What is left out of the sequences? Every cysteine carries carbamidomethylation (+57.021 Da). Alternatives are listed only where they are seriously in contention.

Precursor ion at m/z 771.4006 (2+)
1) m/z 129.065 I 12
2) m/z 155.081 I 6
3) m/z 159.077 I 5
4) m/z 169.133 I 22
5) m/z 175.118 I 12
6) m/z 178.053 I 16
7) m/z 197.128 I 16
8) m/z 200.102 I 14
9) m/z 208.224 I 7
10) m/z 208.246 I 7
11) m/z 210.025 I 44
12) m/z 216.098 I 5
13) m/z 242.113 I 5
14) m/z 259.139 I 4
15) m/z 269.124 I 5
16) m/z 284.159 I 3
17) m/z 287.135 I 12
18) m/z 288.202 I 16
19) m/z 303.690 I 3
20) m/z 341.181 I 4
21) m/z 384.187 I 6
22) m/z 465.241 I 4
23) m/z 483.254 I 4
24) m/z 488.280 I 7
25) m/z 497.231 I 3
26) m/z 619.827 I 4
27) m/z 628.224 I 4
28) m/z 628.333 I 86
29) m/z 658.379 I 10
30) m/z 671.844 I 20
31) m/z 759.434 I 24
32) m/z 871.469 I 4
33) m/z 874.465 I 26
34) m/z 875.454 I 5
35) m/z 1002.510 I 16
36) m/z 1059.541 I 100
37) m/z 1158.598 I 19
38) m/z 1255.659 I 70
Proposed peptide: AGASPVGQDTGLAEIR
Chance of being right: 0.99
Lower-ranked matches: none close
Mods: none; Formula: C64H108N20O24; Mass error: +1.4 ppm; Explained intensity: 84%; Backbone bonds with an ion: 12 of 15; Organism: Amycolatopsis mediterranei; Order not fixed by the main ion series: A1-G2, G11-L12, A13-E14
Marked peaks:
1059.541,y10
628.333,y12++
1255.659,y12
874.465,y8
759.434,y7
169.133,int(PV-CO)
671.844,y13++
1158.598,y11
197.128,int(PV)
288.202,y2
1002.510,y9
200.102,b3
175.118,y1
129.065,b2
287.135,b4
658.379,y6
488.280,y4
384.187,b5
269.124,b4-H2O
159.077,int(AS)
216.098,int(GAS)
259.139,a4
341.181,int(SPVG)
619.827,y12-NH3++
483.254,b6
465.241,b6-H2O
497.231,int(PVGQD)
284.159,int(SPV)

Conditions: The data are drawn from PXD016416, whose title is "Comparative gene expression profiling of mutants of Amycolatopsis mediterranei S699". Origin (species): Amycolatopsis mediterranei S699. Recorded for this sample: material: cells. Protease used: trypsin. The instrument in this experiment was Q Exactive.